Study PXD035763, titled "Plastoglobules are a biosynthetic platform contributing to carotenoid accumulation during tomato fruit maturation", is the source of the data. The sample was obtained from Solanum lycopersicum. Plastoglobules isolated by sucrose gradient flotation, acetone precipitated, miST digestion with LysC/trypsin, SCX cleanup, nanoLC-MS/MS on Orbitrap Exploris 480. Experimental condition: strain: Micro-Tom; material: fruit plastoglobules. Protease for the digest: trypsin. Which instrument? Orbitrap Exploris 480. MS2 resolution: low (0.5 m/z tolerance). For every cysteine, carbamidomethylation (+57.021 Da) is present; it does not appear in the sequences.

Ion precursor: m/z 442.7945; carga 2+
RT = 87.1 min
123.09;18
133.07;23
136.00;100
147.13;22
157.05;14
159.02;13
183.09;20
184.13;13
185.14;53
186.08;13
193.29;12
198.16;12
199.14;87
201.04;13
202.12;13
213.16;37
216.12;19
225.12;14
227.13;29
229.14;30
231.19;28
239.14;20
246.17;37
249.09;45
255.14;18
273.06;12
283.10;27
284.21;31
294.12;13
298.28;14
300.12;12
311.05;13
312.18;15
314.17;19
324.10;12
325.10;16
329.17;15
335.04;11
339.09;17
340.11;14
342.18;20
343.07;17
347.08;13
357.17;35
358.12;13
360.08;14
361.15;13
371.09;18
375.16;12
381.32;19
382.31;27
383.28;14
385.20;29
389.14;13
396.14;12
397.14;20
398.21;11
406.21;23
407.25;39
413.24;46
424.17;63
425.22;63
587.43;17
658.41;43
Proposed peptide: LIALVEVK (95%)
Modifications: none
Formula: C42H77N9O11
Bonds covered: 5 of 7
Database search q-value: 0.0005
Protein match: Bet v I/Major latex protein domain-containing protein (LOC101264312, A0A3Q7FZ65)
Taxon: Solanum lycopersicum
Neutral mass: 883.574 Da
Order not shown by the fragments: L4-V5
Fragment assignments: 147.13 (y1), 199.14 (a2), 227.13 (b2), 246.17 (y2), 298.28 (b3), 375.16 (y3), 587.43 (y5), 658.41 (y6)